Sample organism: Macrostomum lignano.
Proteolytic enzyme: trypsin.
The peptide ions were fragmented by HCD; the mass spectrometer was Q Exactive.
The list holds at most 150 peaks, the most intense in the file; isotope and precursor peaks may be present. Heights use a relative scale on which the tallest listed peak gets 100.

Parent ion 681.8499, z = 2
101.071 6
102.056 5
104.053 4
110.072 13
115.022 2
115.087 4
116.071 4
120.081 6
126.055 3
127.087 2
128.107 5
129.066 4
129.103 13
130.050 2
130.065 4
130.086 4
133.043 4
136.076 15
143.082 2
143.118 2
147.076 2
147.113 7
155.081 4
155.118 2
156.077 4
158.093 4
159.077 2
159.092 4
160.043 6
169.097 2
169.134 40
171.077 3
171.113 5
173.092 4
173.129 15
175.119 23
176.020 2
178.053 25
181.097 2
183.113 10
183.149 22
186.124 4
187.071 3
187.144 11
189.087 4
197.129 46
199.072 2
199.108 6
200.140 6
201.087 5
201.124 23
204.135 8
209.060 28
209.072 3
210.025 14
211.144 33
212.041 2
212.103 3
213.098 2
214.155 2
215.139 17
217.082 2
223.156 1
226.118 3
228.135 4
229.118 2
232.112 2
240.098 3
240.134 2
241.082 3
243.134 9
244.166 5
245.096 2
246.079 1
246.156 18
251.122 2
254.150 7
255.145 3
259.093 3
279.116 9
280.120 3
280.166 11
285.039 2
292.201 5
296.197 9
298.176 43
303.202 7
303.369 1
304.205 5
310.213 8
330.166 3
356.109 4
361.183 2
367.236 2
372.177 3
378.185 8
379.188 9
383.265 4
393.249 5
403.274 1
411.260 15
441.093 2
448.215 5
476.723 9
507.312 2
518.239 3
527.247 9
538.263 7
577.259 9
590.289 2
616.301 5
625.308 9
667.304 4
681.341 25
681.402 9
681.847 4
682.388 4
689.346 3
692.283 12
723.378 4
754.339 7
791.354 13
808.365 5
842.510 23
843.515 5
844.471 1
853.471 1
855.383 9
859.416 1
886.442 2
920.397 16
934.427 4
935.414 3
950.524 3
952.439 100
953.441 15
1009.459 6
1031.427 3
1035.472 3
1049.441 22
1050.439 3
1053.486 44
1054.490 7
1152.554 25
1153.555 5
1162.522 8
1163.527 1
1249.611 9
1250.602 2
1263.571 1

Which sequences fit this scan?
IPVTPTSEYEAR, probability 0.99

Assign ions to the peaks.
952.439 y8, 1053.486 y9, 298.176 internal PVT, 211.144 b2, 1152.554 y10, 175.119 y1, 183.149 a2, 246.156 y2, 953.441 y8 M+1, 411.260 b4, 136.076 imm. Y, 280.166 internal PVT-H2O, 625.308 y11++, 855.383 y7, 476.723 y8++, 1249.611 y11, 527.247 y9++, 310.213 b3, 538.263 y4, 754.339 y6, 1054.490 y9 M+1, 102.056 imm. E, 292.201 b3-H2O, 393.249 b4-H2O, 616.301 y11-H2O++, 1153.555 y10 M+1, 667.304 y5, 383.265 a4, 934.427 y8-H2O, 681.847 precursor++, 158.093 y1-NH3, 935.414 y8-NH3, 1035.472 y9-H2O, 518.239 y9-H2O++

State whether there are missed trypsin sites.
The peptide contains none.

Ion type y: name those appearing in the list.
y1, y2, y4, y5, y6, y7, y8, y9, y10 and y11.